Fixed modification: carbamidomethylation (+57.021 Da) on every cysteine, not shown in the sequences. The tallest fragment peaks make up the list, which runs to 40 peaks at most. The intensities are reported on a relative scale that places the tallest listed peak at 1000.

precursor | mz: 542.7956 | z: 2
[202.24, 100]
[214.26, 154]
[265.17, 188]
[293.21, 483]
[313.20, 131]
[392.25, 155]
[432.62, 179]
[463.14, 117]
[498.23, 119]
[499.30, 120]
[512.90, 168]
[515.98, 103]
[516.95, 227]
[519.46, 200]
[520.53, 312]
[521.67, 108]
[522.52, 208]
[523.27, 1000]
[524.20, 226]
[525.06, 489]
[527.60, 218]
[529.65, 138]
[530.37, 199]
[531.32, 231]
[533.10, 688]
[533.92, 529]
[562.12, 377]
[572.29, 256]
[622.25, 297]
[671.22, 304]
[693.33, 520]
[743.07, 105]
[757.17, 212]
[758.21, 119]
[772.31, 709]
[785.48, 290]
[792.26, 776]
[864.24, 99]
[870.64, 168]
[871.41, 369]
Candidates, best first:
1. YEVAVPLCK[+6.0201]: 0.99
Modifications: a heavy SILAC label on K9
Bonds covered: 5 of 8
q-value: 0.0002
Fragment ions: a2 = 265.17, b2 = 293.21, y2 = 313.20, b3 = 392.25, b4 = 463.14, y4 = 523.27, y4 13C = 524.20, b5 = 562.12, y5 = 622.25, y6 = 693.33, b7 = 772.31, y7 = 792.26

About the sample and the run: Sample species: Mus musculus. Experimental condition: strain: TtT/GF; material: cultured cells; silac mix: vehicle (light) and SB431542 TGFβ receptor I inhibitor (heavy); fraction: fraction 10. Digestion: trypsin. Instrument = LTQ Orbitrap. Fragment m/z values are accurate only to about 0.5.